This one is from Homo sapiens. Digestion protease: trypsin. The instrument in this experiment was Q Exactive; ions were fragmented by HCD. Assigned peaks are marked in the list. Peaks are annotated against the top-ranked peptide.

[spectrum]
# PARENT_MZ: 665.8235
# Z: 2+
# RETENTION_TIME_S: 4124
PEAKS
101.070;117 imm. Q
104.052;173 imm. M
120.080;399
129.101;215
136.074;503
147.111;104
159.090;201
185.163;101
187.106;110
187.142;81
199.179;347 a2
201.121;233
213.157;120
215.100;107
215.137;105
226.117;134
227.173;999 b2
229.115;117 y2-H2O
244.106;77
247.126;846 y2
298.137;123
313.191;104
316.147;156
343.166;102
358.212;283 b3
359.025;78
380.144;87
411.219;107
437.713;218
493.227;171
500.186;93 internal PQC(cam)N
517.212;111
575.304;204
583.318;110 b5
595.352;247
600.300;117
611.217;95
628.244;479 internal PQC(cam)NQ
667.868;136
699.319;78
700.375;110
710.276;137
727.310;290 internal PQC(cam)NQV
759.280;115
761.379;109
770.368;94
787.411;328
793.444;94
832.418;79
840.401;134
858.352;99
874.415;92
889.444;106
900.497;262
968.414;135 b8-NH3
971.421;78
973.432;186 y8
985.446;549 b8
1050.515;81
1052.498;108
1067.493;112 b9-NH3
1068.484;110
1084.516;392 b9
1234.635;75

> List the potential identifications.
LLMPQC(cam)NQVLD
Confidence in the match: very high

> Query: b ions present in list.
b2, b3, b5, b8 and b9.

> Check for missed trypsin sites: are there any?
None were missed.